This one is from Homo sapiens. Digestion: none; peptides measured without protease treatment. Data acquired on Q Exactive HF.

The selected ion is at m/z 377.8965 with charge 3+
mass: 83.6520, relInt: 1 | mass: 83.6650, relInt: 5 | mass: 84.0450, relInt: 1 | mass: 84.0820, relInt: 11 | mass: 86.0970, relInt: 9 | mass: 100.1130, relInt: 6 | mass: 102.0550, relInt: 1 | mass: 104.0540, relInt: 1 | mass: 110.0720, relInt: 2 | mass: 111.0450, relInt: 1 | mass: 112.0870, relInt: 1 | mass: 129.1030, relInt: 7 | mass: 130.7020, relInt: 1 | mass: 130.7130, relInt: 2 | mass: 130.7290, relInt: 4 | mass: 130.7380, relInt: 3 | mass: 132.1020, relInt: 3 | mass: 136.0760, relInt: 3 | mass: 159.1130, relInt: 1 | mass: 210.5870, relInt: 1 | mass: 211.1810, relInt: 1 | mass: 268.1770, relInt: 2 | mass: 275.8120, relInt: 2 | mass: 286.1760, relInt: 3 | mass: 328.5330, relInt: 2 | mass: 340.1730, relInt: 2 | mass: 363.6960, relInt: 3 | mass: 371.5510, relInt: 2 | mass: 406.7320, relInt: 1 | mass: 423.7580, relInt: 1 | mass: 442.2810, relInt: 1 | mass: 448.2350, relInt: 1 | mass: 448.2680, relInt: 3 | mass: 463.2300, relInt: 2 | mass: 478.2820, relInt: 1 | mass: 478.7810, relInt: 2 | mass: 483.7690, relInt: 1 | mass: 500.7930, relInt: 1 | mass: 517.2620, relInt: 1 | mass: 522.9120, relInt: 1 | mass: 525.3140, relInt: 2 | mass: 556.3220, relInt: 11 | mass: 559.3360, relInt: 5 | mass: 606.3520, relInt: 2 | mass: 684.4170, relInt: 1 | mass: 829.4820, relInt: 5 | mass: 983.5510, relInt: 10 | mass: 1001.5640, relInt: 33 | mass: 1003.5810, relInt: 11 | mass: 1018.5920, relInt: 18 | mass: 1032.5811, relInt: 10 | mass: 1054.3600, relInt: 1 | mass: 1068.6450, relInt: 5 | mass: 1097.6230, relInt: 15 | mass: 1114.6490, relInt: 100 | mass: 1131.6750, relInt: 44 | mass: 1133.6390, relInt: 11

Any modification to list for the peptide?
No modification to report.

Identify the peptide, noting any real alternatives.
1) KRYKNRPGL (near certain, 99%)

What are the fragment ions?
84.0820 → immonium K-17
86.0970 → immonium L/I
112.0870 → immonium R-17
132.1020 → y1
136.0760 → immonium Y
268.1770 → b2-17
286.1760 → y3
423.7580 → b6^2+
442.2810 → y4
448.2680 → b3
500.7930 → b8^2+
556.3220 → y5
559.3360 → b4-17
684.4170 → y6
829.4820 → b6-17
983.5510 → b8-17
1003.5810 → y8
1131.6750 → p

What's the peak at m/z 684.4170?
mz=684.4170; ion=y6; description=the last 6 residues (KNRPGL), charge 1+

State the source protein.
Zinc finger protein neuro-d4 (DPF1, Q92782), residues 202 to 210; number of other genes with the same peptide: 2.

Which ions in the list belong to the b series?
b3, b6 and b8.